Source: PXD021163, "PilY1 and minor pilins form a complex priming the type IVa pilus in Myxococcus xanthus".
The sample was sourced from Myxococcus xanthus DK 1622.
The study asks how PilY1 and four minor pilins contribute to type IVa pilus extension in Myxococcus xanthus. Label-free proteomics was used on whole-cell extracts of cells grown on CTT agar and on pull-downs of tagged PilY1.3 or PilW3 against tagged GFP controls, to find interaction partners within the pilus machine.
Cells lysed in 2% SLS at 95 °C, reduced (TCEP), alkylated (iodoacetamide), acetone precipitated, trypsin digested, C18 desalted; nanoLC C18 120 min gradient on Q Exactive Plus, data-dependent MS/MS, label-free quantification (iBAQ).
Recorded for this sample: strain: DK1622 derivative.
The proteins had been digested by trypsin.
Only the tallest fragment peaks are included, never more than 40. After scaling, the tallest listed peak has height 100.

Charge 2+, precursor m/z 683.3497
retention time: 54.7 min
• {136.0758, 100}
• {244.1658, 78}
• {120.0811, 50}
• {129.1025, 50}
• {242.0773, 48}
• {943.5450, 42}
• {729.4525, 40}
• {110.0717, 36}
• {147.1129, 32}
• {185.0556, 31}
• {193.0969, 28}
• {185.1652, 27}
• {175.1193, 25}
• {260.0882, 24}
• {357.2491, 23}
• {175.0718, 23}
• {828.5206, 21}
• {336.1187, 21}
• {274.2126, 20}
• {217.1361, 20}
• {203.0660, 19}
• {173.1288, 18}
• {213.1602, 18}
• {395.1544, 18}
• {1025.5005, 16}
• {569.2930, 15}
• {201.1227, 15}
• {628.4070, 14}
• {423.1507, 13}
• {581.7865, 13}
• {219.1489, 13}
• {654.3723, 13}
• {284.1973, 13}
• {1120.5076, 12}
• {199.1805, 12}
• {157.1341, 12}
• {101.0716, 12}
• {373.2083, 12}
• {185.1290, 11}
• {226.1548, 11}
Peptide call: DSGYDVTATVLPK
Probability: 99%
Mods: none | Theoretical neutral mass: 1364.6824 Da | Share of listed intensity explained: 68% | Protein: Beta-lactamase (MXAN_2364, Q1D9T9) | Protein's organism: Myxococcus xanthus | Residues the ladder does not order: D1-S2, A8-V10
Peak labels: y1 147.1129 | y2 244.1658 | y3 357.2491 | y6 628.4070 | y7 729.4525 | y8 828.5206 | y9 943.5450 | b2 203.0660 | b3 260.0882 | b4 423.1507 | y1-H2O 129.1025 | y2-H2O 226.1548 | b2-H2O 185.0556 | b3-H2O 242.0773 | a2 175.0718 | a4 395.1544 | int(VT-CO) 173.1288 | int(VL-CO) 185.1652 | int(VT) 201.1227 | int(VL) 213.1602 | int(GYD) 336.1187 | int(VTAT) 373.2083 | imm. Y 136.0758